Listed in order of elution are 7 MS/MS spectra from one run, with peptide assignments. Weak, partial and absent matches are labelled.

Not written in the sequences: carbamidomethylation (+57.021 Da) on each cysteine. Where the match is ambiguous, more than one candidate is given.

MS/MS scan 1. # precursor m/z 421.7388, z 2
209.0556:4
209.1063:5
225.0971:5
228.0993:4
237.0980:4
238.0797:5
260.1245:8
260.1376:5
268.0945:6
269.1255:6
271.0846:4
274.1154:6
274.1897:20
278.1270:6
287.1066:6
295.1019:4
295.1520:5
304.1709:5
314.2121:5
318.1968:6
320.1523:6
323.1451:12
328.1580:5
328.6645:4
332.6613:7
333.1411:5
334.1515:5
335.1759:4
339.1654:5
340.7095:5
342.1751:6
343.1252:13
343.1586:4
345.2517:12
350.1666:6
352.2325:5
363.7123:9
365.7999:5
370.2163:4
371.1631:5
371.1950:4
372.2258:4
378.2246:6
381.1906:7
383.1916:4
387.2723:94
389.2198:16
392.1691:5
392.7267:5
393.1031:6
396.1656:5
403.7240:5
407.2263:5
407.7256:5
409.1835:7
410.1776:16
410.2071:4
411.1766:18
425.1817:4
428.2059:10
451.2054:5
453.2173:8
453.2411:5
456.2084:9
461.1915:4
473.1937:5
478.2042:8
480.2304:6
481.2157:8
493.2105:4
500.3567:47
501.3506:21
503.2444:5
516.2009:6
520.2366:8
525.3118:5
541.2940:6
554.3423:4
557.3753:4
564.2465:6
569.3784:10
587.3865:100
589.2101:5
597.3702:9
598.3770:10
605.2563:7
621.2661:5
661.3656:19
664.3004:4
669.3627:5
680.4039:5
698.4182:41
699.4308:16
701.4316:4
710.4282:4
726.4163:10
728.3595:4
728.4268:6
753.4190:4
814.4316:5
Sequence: GSE[Dehydrated]SLLVR
Est. probability: 0.85
Other candidates: GS[Dehydrated]ESLLVR, probability 0.05
The site of the modification is ambiguous.
Measured neutral mass: 841.463 Da | Order taken from the database: G1-S2, V7-R8
Peak assignments (first sequence): 587.3865 = y5, 387.2723 = y3, 500.3567 = y4, 698.4182 = y6, 274.1897 = y2, 343.1252 = b4, 569.3784 = y5-H2O, 456.2084 = b5, 238.0797 = b3-H2O, 340.7095 = y6-H2O++, 680.4039 = y6-H2O, 228.0993 = a3

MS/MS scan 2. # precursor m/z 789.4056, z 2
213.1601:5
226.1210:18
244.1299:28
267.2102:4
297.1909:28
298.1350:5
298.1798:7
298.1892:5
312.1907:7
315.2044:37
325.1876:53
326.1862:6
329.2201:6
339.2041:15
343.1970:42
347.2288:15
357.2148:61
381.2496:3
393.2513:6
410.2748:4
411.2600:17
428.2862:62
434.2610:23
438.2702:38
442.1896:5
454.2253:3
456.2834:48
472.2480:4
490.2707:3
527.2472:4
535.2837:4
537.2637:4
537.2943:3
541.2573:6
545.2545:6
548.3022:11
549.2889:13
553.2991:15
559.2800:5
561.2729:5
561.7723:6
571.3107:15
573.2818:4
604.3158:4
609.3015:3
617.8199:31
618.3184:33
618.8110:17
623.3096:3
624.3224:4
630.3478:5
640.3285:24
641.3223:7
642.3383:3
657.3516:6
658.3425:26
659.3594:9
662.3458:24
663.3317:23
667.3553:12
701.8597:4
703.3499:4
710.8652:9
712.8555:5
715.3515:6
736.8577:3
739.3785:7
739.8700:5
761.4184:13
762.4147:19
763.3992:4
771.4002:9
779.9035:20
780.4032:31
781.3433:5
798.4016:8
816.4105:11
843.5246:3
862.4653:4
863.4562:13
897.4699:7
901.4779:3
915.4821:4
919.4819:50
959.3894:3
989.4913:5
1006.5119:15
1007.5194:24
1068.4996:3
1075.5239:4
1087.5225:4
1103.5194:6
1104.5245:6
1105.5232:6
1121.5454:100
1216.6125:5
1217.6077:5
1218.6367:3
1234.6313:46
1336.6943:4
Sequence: VGSVLN[Deamidated]SGTVNNSSIK as its M+1 isotope
Est. probability: 0.90
Measured neutral mass: 1576.797 Da (M+1 peak) | Order taken from the database: S14-K16
Peak assignments: 1121.5454 = y11, 428.2862 = a5, 357.2148 = internal GSVL, 325.1876 = b4-H2O, 919.4819 = y9, 456.2834 = b5, 1234.6313 = y12, 343.1970 = b4, 438.2702 = b5-H2O, 315.2044 = a4, 618.3184 = y12++ isotope, 780.4032 = precursor-NH3++, 617.8199 = y12++, 244.1299 = b3, 658.3425 = b7, 662.3458 = y6, 640.3285 = b7-H2O, 1007.5194 = y10 isotope, 434.2610 = y4, 779.9035 = precursor-H2O++, 762.4147 = y7 isotope, 226.1210 = b3-H2O, 1006.5119 = y10, 571.3107 = b6, 347.2288 = y3, 553.2991 = b6-H2O, 761.4184 = y7, 667.3553 = y13++, 548.3022 = y5, 816.4105 = b9, 710.8652 = y14++, 798.4016 = b9-H2O, 739.3785 = y15++, 897.4699 = b10-H2O, 641.3223 = b7-NH3, 715.3515 = b8, 1105.5232 = y11-NH3 isotope, 561.7723 = y11++ isotope, 1104.5245 = y11-NH3, 1103.5194 = y11-H2O, 329.2201 = y3-H2O, 630.3478 = a7, 561.2729 = y11++, 1217.6077 = y12-NH3, 989.4913 = y10-NH3, 1216.6125 = y12-H2O, 213.1601 = internal VL, 862.4653 = y8, 915.4821 = b10, 701.8597 = y14-H2O++, 901.4779 = y9-H2O, 609.3015 = y12-NH3++

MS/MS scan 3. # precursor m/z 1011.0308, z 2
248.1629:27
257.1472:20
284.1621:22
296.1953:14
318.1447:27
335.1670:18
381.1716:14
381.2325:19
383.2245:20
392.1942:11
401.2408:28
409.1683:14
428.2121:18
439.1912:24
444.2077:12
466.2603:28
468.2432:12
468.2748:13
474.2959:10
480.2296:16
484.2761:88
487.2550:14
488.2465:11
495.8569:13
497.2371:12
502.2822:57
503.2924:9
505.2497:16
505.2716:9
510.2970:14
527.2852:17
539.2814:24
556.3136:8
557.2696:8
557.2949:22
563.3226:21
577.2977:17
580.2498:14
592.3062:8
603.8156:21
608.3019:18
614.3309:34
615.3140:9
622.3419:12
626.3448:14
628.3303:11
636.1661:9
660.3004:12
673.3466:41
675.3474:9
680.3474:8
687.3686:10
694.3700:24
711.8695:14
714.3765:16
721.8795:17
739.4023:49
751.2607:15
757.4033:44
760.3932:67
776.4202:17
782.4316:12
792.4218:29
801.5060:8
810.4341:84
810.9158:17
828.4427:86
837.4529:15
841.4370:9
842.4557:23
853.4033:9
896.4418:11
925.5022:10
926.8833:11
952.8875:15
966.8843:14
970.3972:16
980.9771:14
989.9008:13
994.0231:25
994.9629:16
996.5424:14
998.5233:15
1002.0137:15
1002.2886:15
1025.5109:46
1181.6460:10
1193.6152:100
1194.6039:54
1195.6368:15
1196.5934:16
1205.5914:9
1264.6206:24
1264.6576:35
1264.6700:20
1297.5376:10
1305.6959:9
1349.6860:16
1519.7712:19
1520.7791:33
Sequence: VTLSTPSAAPAPSPAPAQETK
Est. probability: 0.99
Measured neutral mass: 2020.047 Da | Order taken from the database: V1-S4, S7-A8, P12-S13, P14-A15, P16-A17, Q18-E19, T20-K21
Peak assignments: 1193.6152 = y12, 484.2761 = b5-H2O, 828.4427 = b9, 810.4341 = b9-H2O, 760.3932 = y16++, 502.2822 = b5, 739.4023 = b8-H2O, 1025.5109 = y10, 757.4033 = b8, 673.3466 = y6, 1264.6576 = y13, 1520.7791 = y16 isotope, 401.2408 = b4, 248.1629 = y2, 383.2245 = b4-H2O, 1519.7712 = y16, 810.9158 = y17++, 1002.0137 = precursor-H2O++, 296.1953 = b3-H2O, 996.5424 = b11, 487.2550 = y4-H2O, 711.8695 = y15++, 474.2959 = a5, 925.5022 = b10, 505.2716 = y4, 841.4370 = y8

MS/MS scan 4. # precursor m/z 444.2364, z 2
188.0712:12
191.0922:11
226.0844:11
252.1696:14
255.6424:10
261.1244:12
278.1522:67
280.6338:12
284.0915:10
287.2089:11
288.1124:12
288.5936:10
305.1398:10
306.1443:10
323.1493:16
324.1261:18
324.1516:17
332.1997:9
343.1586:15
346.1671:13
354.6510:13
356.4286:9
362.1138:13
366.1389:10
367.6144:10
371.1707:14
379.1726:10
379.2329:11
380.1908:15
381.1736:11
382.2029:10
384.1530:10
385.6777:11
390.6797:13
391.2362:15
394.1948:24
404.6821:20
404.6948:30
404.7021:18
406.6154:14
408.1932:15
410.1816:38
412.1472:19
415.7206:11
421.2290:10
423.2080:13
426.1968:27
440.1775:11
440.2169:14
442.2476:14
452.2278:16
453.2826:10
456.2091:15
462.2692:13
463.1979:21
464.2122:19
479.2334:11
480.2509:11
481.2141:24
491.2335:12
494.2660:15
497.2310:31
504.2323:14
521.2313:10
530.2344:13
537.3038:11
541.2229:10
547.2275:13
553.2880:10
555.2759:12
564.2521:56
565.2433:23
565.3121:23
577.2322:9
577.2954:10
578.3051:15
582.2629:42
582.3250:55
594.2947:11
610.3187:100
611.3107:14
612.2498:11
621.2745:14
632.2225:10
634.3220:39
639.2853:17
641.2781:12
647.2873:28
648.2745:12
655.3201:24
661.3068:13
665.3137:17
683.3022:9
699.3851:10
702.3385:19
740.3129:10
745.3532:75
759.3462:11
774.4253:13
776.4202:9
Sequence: GLT[Dehydrated]GDALMK
Est. probability: 0.85
Measured neutral mass: 886.458 Da | Order taken from the database: L2-T3, M8-K9
Peak assignments: 610.3187 = b7, 278.1522 = y2, 582.3250 = a7, 634.3220 = y6, 497.2310 = b6, 426.1968 = b5, 408.1932 = b5-H2O, 391.2362 = y3, 462.2692 = y4, 261.1244 = y2-NH3, 415.7206 = y8++, 577.2954 = y5

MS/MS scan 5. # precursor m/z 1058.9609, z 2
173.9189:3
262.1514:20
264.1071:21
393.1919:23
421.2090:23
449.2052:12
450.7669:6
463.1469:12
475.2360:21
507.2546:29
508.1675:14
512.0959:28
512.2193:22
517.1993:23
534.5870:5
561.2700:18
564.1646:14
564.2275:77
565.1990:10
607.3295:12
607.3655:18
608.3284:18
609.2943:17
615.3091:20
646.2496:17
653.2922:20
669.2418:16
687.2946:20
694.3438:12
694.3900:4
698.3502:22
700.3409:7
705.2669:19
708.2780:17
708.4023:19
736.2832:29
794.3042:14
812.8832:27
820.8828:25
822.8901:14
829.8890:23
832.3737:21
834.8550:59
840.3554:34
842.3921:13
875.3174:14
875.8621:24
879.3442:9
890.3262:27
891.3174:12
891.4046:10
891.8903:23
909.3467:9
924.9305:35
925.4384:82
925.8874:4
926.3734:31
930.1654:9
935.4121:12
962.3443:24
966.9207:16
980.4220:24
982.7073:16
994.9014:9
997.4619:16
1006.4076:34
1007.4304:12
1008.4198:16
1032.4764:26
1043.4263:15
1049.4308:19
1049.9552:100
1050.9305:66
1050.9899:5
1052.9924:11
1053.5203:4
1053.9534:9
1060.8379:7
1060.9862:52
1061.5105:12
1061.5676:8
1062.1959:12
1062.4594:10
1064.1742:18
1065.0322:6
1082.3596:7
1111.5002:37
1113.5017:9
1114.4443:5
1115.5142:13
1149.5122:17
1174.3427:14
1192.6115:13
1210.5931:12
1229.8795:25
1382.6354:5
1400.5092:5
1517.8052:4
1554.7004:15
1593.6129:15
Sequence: YGDLN[Deamidated]GDGNVNSTDSTLMSR
Est. probability: 0.95
Measured neutral mass: 2115.907 Da | Order taken from the database: Y1-D3, G6-D7, G8-N9, S12-D14, T16-L17, S19-R20
Peak assignments: 1049.9552 = precursor-H2O++, 564.2275 = b5, 834.8550 = y16++, 1111.5002 = y10, 1006.4076 = b10, 736.2832 = b7, 890.3262 = b9-NH3, 980.4220 = y9-NH3, 421.2090 = a4, 393.1919 = y3, 262.1514 = y2, 997.4619 = y9, 1593.6129 = b16-H2O, 1210.5931 = y11, 607.3295 = y5, 449.2052 = b4, 694.3438 = y6, 891.4046 = y17++

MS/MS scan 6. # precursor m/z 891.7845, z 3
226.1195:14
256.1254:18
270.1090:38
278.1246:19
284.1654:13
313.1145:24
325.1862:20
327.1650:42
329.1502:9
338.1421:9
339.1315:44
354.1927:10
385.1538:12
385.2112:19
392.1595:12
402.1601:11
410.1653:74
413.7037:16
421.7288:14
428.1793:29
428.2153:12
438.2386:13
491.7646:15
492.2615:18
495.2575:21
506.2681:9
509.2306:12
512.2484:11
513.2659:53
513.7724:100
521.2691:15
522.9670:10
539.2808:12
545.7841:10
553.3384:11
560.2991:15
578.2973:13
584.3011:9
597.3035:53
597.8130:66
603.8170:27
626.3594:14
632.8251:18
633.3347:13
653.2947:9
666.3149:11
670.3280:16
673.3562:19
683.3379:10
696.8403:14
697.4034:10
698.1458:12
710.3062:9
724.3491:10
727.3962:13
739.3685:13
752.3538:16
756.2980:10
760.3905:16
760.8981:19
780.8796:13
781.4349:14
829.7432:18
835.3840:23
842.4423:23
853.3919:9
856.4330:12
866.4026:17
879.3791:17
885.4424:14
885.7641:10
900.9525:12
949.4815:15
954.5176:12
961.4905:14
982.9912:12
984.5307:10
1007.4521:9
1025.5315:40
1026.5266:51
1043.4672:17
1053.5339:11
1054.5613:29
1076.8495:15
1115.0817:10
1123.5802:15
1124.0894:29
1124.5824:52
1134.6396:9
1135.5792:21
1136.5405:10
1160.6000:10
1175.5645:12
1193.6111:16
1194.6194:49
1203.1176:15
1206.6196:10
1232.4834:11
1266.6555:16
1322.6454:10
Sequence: [Delta:H(2)C(2)]-DGASAPQVTLSTPSAAPAPSPAPAQETK
Est. probability: 0.40
Measured neutral mass: 2672.332 Da
Peak assignments: 410.1653 = b5-H2O, 597.3035 = y12++, 513.2659 = y10++, 1124.5824 = y23++ 2nd isotope, 339.1315 = b4-H2O, 327.1650 = internal ASAP, 1025.5315 = y10, 270.1090 = b3, 1124.0894 = y23++ isotope, 428.1793 = b5, 835.3840 = b9-H2O, 495.2575 = internal PSAAPA, 325.1862 = internal PQV, 673.3562 = y6, 760.8981 = y16++ isotope, 632.8251 = y13++, 1193.6111 = y12, 752.3538 = b8, 760.3905 = y16++, 1266.6555 = y27++, 521.2691 = internal PAPSPA, 949.4815 = b10-NH3, 1123.5802 = y23++, 961.4905 = y20++, 1053.5339 = b11, 1115.0817 = y23-NH3++, 1136.5405 = b12-H2O, 885.7641 = precursor-H2O+++, 653.2947 = b7, 853.3919 = b9

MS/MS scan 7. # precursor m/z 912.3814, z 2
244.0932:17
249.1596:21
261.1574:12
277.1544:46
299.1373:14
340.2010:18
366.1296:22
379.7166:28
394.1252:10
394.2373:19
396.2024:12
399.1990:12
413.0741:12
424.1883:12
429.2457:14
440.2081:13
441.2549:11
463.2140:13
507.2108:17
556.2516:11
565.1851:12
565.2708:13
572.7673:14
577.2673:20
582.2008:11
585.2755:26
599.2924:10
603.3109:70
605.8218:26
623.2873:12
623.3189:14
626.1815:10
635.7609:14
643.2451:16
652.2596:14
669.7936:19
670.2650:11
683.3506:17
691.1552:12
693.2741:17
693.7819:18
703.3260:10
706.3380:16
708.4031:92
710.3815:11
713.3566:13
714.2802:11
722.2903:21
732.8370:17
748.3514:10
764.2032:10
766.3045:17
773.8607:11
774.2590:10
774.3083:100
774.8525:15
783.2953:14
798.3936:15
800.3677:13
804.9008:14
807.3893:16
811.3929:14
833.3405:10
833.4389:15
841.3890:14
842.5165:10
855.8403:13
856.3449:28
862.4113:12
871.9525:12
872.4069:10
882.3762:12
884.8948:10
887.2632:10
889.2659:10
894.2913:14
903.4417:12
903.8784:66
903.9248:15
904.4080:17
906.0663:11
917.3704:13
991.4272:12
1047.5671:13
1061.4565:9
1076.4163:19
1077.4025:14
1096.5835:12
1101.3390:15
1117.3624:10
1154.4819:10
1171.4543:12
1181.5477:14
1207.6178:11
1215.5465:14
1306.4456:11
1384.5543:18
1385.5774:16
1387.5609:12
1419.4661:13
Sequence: LYYN[Deamidated]DYNEYWDHK
Est. probability: 0.98
Measured neutral mass: 1822.748 Da | Order taken from the database: N4-D5, N7-E8, D11-K13
Peak assignments: 774.3083 = y11++, 903.8784 = precursor-NH3++, 277.1544 = b2, 585.2755 = y4, 249.1596 = a2, 1076.4163 = b8, 1384.5543 = y10, 652.2596 = b5-H2O, 855.8403 = y12++, 399.1990 = y3, 991.4272 = y7, 670.2650 = b5, 1154.4819 = y8, 833.3405 = b6, 748.3514 = y5, 394.1252 = internal YN[Deamidated]D

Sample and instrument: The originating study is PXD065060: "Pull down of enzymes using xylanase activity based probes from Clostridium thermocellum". Biological source: Acetivibrio thermocellus DSM 2360. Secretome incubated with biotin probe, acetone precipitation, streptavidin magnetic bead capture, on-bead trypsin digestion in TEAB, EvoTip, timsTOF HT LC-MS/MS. Recorded for this sample: strain: DSM 2360; material: secretome; medium: MTC medium with cellobiose. Protein cleavage by trypsin. The mass spectrometer used for acquisition was timsTOF HT.